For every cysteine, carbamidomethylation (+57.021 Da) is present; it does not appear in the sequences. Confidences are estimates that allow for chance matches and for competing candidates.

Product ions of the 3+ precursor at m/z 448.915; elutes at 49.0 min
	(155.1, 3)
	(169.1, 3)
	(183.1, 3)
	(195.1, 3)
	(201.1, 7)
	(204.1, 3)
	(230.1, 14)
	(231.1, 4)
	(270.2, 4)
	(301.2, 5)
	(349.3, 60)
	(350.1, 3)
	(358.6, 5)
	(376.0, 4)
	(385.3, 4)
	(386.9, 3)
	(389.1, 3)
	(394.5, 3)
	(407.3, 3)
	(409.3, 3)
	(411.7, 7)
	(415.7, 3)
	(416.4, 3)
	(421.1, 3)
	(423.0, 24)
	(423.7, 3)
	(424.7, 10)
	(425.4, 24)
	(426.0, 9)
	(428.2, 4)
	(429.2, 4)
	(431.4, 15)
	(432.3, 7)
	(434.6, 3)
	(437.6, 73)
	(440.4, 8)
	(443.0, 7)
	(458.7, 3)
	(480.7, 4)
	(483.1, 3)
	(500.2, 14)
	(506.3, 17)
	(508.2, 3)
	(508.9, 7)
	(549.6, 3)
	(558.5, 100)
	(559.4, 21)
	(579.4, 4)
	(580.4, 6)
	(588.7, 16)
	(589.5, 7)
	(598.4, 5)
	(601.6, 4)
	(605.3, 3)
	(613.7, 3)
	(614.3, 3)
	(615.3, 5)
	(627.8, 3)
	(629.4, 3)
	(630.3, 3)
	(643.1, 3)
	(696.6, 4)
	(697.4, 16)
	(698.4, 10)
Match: HFSKTNELLQK 0.80
Precursor neutral mass: 1343.723 Da
Marked peaks: b6-H2O++ = 349.3, b7++ = 423.0, b4 = 500.2, y5 = 630.3, b6-H2O = 697.4

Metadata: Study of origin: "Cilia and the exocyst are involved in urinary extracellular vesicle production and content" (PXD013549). The material is from Canis lupus familiaris. Recorded for this sample: strain: MDCK; material: extracellular vesicles from conditioned medium; medium: MEM with 5% exosome-depleted FBS; extract: ultracentrifugation pellet, tryptic digest. Digestion protease: trypsin. The data come from LTQ Orbitrap Elite. Fragment tolerance: 0.5 m/z.